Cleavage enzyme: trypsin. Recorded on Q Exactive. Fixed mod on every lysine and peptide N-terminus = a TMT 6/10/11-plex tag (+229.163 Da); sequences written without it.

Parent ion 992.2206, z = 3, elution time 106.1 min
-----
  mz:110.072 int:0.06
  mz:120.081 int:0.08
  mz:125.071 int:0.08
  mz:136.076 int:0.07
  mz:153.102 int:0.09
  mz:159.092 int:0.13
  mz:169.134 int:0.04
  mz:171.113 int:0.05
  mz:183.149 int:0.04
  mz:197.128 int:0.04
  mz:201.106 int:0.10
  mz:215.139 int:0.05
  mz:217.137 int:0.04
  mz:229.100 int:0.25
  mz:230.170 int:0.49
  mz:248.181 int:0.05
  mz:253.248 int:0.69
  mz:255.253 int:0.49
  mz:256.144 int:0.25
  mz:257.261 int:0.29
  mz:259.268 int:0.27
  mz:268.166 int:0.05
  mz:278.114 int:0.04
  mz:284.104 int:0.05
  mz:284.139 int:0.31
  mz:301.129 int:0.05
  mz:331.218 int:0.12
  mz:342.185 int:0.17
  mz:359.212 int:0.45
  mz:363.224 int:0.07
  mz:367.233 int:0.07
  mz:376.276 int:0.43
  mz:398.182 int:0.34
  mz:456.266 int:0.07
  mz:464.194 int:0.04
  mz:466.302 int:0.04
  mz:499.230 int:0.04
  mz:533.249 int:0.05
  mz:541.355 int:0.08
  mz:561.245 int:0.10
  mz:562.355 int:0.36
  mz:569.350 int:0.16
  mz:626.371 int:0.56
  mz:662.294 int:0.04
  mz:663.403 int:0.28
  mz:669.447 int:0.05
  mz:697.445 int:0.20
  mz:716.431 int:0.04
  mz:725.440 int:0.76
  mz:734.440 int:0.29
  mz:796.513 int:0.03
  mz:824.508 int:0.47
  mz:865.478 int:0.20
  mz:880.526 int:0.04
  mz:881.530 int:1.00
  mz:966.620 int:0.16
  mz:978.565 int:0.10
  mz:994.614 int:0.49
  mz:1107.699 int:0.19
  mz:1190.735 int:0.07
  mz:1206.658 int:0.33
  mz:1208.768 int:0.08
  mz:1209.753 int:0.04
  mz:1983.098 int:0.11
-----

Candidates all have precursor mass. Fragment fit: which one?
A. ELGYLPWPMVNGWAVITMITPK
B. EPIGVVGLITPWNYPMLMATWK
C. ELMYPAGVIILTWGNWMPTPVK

EPIGVVGLITPWNYPMLMATWK (B).

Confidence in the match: very strong
Peak annotations: y1 at 376.276; y2 at 562.355; y3 at 663.403; y4 at 734.440; y5 at 865.478; y6 at 978.565; y8 at 1206.658; b1 at 359.212; b2 at 456.266; b3 at 569.350; b4 at 626.371; b5 at 725.440; b6 at 824.508; b7 at 881.530; b8 at 994.614; b9 at 1107.699; y4-H2O at 716.431; b10-H2O at 1190.735; a1 at 331.218; a3 at 541.355; a5 at 697.445; a6 at 796.513; a8 at 966.620; internal-IG at 171.113; internal-IT-H2O at 197.128; internal-PM-CO at 201.106; internal-IT at 215.139; internal-PM at 229.100; internal-PW-CO at 256.144; internal-PIG at 268.166; internal-NY at 278.114; internal-PW at 284.139; internal-WN at 301.129; internal-PML at 342.185; internal-PIGV at 367.233; internal-PWN at 398.182; internal-WNY at 464.194; internal-PIGVV at 466.302; internal-TPWN at 499.230; internal-PWNY at 561.245; immonium Y at 136.076; immonium W at 159.092; intact tag at 230.170